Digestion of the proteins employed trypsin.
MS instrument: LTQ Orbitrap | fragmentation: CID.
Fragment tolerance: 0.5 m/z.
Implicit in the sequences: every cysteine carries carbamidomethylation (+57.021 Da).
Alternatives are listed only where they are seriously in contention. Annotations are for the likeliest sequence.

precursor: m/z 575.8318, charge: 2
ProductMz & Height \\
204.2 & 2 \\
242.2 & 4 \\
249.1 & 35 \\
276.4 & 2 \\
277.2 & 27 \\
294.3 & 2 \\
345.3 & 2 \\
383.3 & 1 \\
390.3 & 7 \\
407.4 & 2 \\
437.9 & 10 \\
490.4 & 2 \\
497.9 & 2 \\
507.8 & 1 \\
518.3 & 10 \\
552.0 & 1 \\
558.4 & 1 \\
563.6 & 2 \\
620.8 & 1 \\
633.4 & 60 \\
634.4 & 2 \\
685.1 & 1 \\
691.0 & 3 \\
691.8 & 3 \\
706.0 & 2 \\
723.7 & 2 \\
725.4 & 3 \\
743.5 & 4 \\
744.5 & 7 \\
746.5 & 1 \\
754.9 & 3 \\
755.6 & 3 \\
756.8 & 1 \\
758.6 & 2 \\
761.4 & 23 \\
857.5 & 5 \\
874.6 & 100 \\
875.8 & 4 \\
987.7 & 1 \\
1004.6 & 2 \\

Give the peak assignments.
y5	633.4
y6	761.4
y7	874.6
y7(2+)	437.9
b2	277.2
b4	518.3
b8	1004.6
y6-18	743.5
a2	249.1
y5 isotope	634.4
y7 isotope	875.8

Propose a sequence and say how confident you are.
YILQPEIFK (firm)